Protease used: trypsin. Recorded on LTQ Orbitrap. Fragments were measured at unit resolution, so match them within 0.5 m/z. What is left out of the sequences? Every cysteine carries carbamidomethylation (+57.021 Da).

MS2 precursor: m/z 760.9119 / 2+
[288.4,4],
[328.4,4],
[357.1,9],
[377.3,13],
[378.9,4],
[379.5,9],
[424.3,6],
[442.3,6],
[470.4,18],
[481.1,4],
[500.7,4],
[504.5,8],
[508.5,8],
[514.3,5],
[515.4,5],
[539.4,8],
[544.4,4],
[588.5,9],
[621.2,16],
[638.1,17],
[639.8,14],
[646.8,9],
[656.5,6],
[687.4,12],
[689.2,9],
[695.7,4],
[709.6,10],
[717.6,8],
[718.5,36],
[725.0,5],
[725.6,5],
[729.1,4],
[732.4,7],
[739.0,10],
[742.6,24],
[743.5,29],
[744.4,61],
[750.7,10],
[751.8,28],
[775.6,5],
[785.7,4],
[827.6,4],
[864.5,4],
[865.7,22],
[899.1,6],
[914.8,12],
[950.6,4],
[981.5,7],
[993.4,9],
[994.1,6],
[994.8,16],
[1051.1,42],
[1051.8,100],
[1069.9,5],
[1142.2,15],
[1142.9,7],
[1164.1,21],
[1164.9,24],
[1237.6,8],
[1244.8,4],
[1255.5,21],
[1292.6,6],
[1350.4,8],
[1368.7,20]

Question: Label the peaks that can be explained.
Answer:
| m/z | ion |
|---|---|
| 1051.8 | y9 |
| 743.5 | a7 |
| 751.8 | p-H2O²⁺ |
| 1164.9 | y10 |
| 865.7 | y7 |
| 1255.5 | b11 |
| 1368.7 | b12 |
| 470.4 | b4 |
| 994.8 | y8 |
| 750.7 | y6 |
| 357.1 | b3 |
| 646.8 | y11²⁺ |
| 379.5 | y3 |
| 508.5 | y4 |
| 1237.6 | b11-H2O |
| 732.4 | y6-H2O |
| 656.5 | b6 |
| 1292.6 | y11 |
| 442.3 | a4 |

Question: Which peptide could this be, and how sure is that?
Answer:
1. LDQIGEDELELLK[Label:13C(6)] (prob. 99%)

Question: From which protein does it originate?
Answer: Thioredoxin domain-containing protein 9 (Txndc9, Q9CQ79), residues 36 to 48.

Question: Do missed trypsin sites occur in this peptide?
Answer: Zero missed sites.

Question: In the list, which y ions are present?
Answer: y3, y4, y6, y7, y8, y9, y10 and y11.

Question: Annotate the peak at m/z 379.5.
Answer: That's y3 at m/z 379.5, in other words the last 3 residues (LLK), charge 1+.